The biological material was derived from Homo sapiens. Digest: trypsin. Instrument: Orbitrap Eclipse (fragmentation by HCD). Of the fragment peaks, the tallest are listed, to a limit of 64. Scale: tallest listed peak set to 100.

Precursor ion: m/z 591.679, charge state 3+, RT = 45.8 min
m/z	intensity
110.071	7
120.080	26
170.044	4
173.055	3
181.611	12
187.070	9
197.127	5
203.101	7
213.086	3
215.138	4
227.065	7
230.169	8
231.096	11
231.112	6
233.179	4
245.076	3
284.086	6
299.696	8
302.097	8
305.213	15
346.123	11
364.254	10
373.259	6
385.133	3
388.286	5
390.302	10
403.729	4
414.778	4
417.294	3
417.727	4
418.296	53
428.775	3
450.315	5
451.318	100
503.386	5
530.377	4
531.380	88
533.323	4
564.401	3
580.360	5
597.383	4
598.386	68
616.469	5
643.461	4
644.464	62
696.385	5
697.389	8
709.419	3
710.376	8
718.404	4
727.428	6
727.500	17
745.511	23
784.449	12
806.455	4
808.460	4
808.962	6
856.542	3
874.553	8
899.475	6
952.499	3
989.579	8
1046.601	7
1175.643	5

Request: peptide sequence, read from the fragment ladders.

The precursor's neutral mass is 1772.015 Da, given m/z 591.679 and charge 3+.

For the y series, read from the C-terminus and start from water plus a proton (19.018):
y1 451.318: +432.300 = K(+304.21)
y2 598.386: +147.068 = F
y3 727.428: +129.042 = E
y4 784.449: +57.021 = G
y5 899.475: +115.026 = D
Going from the last y ion to the whole peptide (MH+): 873.55 = an unresolved gap

b ions: N-terminus first, starting mass one proton (1.007):
b1 418.296: +417.289 = L/I with the terminal +304.21
b2 531.380: +113.084 = L/I
b3 644.464: +113.084 = L/I
b4 745.511: +101.047 = T
b5 874.553: +129.042 = E
b6 989.579: +115.026 = D
b7 1046.601: +57.022 = G
b8 1175.643: +129.042 = E
MH+ minus water minus the last b ion: 579.37 = perhaps F + K(+304.21) (order unknown)

Assigned peptide (tmtpro)-IIITEDGEFK(tmtpro), theoretical mass 1772.022 Da. Caveat: nothing in these steps tells L from I.

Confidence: 99%
Explained peaks: y1 451.32, b2 531.38, y2 598.39, b3 644.46, b1 418.30, imm. F 120.08, b4 745.51, b4-H2O 727.50, cleaved tag 305.21, y4 784.45, internal TED 346.12, internal TE 231.10, a1 390.30, internal GE 187.07, y2²⁺ 299.70, b6 989.58, b5 874.55, internal EDG 302.10, b7 1046.60, internal TE-CO 203.10, internal ED-H2O 227.07, y5 899.48, y3 727.43, internal EDG-H2O 284.09, a2 503.39, a3 616.47, b8 1175.64, internal IT-H2O 197.13, internal IT 215.14, internal TE-H2O 213.09, internal ED 245.08, internal DG 173.06, y3-H2O 709.42, b5-H2O 856.54